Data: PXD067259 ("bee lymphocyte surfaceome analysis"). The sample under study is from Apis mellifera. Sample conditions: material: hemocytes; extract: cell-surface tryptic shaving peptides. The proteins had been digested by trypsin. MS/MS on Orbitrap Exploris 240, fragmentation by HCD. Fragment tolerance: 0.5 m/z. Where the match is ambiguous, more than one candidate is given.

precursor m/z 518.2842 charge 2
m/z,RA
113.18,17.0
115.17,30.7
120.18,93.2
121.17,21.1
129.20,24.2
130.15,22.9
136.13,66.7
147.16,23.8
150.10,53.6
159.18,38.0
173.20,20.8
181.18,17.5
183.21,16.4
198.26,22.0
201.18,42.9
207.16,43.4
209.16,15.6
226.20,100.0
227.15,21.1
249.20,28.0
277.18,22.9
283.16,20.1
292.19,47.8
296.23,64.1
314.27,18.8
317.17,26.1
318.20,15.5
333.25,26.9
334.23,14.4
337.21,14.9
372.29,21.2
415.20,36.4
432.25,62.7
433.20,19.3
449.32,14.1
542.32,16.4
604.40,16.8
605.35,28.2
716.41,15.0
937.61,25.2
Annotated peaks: [(120.18, "F immonium"), (432.25, "b_4"), (159.18, "W immonium"), (415.20, "b_4-NH3"), (333.25, "y_2"), (129.20, "a_2 or y_1-H2O"), (147.16, "y_1"), (433.20, "b_4 13C"), (604.40, "y_5")]
What it could be:
1. VGFQGTLWK [very likely]
Calculated monoisotopic mass: 1034.5549 Da | Precursor error: -1.0 ppm | Cleavages seen: 3 of 8 | Order not fixed by the main ion series: V1-Q4, G5-L7